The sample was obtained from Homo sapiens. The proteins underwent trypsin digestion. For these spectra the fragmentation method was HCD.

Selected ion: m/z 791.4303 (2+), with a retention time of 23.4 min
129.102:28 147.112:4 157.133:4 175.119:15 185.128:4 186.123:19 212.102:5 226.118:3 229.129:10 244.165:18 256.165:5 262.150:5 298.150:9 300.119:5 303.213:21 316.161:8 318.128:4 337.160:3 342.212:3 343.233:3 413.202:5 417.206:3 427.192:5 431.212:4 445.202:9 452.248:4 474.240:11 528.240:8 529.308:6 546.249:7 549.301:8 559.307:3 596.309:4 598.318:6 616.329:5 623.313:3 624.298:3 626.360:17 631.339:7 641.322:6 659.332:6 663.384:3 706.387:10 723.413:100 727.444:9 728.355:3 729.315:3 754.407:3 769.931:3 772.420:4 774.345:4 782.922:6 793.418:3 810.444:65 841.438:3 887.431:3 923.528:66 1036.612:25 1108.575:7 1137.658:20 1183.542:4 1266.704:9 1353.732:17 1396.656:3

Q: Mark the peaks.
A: 175.119 = y1+, 303.213 = y2+, 529.308 = y4+, 626.360 = y5+, 723.413 = y6+, 810.444 = y7+, 923.528 = y8+, 1036.612 = y9+, 1137.658 = y10+, 1266.704 = y11+, 1353.732 = y12+, 229.129 = b2+, 316.161 = b3+, 445.202 = b4+, 546.249 = b5+, 659.332 = b6+, 772.420 = b7+, 706.387 = y6-NH3+, 793.418 = y7-NH3+, 212.102 = b2-NH3+, 298.150 = b3-H2O+, 427.192 = b4-H2O+, 528.240 = b5-H2O+, 641.322 = b6-H2O+, 754.407 = b7-H2O+, 841.438 = b8-H2O+, 417.206 = a4+, 631.339 = a6+, 782.922 = precursor-NH3++, 300.119 = int SET-H2O, 318.128 = int SET, 431.212 = int SETI, 452.248 = int PPEK, 549.301 = int PPPEK

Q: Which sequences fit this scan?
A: [Carbamyl]-GKSETILSPPPEKR - 0.99

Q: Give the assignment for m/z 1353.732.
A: You are looking at y12+ at m/z 1353.732, which corresponds to the last 12 residues (SETILSPPPEKR), charge 1+.